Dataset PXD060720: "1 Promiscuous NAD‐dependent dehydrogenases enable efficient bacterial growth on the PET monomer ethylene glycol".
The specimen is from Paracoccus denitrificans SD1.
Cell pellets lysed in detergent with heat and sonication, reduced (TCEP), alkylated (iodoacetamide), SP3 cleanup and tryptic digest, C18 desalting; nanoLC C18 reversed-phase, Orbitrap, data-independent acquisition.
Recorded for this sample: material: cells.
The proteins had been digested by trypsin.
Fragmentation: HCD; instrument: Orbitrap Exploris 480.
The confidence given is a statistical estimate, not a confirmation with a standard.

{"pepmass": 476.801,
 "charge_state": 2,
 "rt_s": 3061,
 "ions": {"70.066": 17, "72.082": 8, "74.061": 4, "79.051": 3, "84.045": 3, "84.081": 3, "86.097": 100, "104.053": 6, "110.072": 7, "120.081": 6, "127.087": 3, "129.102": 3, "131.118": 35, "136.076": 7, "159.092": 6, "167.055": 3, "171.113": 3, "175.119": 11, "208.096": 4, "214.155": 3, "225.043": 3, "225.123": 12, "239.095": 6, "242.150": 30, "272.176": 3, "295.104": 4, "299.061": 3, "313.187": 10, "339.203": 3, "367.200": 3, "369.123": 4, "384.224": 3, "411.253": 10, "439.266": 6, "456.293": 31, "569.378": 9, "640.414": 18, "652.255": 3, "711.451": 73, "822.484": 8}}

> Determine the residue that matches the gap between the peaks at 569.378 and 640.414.
With a residue mass of 71.037, alanine (A) matches the gap of 71.036.

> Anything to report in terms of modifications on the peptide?
Modifications to report: none.

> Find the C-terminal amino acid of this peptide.
R = arginine.

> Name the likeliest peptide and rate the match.
LQAAIPALR
Est. probability: 99%
Not ruled out: none close

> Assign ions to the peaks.
y1 = 175.119, y4 = 456.293, y5 = 569.378, y6 = 640.414, y7 = 711.451, b2 = 242.150, b3 = 313.187, b4 = 384.224, y4-NH3 = 439.266, y8-NH3 = 822.484, b2-NH3 = 225.123, b4-NH3 = 367.200, a2 = 214.155, imm P = 70.066, imm Q-NH3 = 84.045, imm L/I = 86.097

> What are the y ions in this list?
y1, y4, y5, y6 and y7.